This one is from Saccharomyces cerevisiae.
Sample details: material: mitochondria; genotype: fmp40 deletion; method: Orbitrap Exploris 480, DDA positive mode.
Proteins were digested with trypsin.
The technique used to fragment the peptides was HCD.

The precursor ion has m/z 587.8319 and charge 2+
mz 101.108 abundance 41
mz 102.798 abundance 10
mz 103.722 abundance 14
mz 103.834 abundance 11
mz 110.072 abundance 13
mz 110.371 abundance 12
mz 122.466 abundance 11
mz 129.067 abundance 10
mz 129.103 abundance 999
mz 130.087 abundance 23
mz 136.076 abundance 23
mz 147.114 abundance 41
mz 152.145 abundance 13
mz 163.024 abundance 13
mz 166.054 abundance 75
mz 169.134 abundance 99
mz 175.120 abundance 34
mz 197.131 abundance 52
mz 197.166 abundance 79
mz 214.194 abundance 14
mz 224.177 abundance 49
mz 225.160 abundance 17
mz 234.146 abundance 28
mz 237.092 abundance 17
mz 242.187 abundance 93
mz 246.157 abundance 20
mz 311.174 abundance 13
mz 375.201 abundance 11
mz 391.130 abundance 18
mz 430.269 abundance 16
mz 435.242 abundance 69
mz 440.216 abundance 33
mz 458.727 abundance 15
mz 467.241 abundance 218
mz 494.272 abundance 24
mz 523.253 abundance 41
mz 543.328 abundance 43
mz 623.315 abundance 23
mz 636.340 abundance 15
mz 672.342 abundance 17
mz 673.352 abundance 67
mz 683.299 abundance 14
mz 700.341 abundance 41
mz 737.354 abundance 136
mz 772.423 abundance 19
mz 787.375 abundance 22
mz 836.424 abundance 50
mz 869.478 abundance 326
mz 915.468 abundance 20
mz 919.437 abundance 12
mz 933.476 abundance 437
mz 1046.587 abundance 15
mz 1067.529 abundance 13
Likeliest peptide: KIPVNEM[Oxidation]ISK
Confidence: 99%
Elemental formula: C51H91N13O16S | Calculated mass: 1173.6427 Da | Matched intensity: 80% | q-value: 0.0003 | From protein: Mitochondrial-processing peptidase subunit alpha (MAS2, P11914) | Protein's organism: Saccharomyces cerevisiae | Order taken from the database: K1-I2, M7-I8
Identified fragments:
129.103 y1-H2O
933.476 y8
869.478 y8-CH4SO
467.241 y8^2+
737.354 y6
242.187 b2
435.242 y8-CH4SO^2+
673.352 y6-CH4SO
836.424 y7
224.177 b2-H2O
101.108 a1
147.114 y1
700.341 int(PVNEM[Oxidation]I)
440.216 int(PVNE)
234.146 y2
494.272 y4
623.315 y5
130.087 y1-NH3
915.468 y8-H2O
772.423 y7-CH4SO
391.130 int(NEM[Oxidation])
225.160 b2-NH3
430.269 y4-CH4SO
458.727 y8-NH3^2+
214.194 a2
311.174 int(PVN)